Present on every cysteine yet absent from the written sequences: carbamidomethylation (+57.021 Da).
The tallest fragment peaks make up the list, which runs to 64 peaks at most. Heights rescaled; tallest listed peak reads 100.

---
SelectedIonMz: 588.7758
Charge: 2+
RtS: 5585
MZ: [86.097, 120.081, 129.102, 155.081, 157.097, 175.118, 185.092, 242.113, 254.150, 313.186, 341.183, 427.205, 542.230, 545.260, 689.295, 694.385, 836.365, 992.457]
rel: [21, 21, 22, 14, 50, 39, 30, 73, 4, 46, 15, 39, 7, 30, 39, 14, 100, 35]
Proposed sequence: SPGVFFDHDR
P(correct): 99%
PTMs: none
Formula: C53H73N15O16
Calculated monoisotopic mass: 1175.5360 Da
Backbone bonds with an ion: 8 of 9
Stretches of unproven order: H8-D9
Annotated peaks: 836.365: y6, 242.113: b3, 157.097: a2, 313.186: a4, 427.205: y3, 175.118: y1, 689.295: y5, 992.457: y8, 545.260: y9(2+), 185.092: b2, 120.081: Imm-F, 341.183: b4, 155.081: internal PG, 542.230: y4, 254.150: internal PGV

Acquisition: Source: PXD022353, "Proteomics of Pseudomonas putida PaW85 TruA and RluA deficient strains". The analysed material came from Pseudomonas putida KT2440. Protein digestion was performed with trypsin. The spectra were recorded on LTQ Orbitrap XL.